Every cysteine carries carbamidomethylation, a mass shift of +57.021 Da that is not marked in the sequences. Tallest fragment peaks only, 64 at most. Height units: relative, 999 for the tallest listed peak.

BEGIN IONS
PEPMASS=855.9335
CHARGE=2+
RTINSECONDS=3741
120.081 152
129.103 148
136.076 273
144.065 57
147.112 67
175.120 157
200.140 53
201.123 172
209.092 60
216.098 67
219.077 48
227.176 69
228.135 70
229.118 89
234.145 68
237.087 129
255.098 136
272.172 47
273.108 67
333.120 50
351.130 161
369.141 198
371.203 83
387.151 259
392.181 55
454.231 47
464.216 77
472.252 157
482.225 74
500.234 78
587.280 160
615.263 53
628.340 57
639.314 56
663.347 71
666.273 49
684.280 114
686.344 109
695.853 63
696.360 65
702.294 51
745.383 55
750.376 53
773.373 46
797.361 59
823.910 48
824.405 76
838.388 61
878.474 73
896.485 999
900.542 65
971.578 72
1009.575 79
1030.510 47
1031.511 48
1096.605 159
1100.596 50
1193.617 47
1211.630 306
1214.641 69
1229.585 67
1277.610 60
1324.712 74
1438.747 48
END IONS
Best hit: (ac)-ETNLDSLPLVDTHSK
Confidence in the match: good, 85%
Modified residues: acetylation on the N-terminus | Elemental formula: C73H119N19O28 | Calculated monoisotopic mass: 1709.8472 Da | Explained intensity: 64% | From protein: Vimentin (VIM, P08670) | Residues: 425-439 | Order taken from the database: E1-T2, P8-L9
Fragment annotation: 129.103: y1-H2O, 144.065: a1, 147.112: y1, 200.140: int(NL-CO), 201.123: int(SL), 216.098: int(TN), 228.135: int(NL), 229.118: int(LD), 234.145: y2, 255.098: b2-H2O, 273.108: b2, 369.141: b3-H2O, 371.203: y3, 387.151: b3, 472.252: y4, 482.225: b4-H2O, 500.234: b4, 587.280: y5, 615.263: b5, 663.347: int(PLVDTH), 684.280: b6-H2O, 686.344: y6, 702.294: b6, 797.361: b7-H2O, 878.474: y8-H2O, 896.485: y8, 1009.575: y9, 1096.605: y10, 1193.617: y11-H2O, 1211.630: y11, 1324.712: y12, 1438.747: y13

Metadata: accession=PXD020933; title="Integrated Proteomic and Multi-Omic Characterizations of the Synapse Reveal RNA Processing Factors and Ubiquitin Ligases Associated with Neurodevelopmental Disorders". Organisms in this study: Homo sapiens and Mus musculus. The sample: strain: hiPSC-derived induced neurons; material: induced neurons; time: 3 weeks; extract: postsynaptic density fraction. The peptides result from digestion with trypsin. Spectra from Q Exactive, fragmentation method HCD.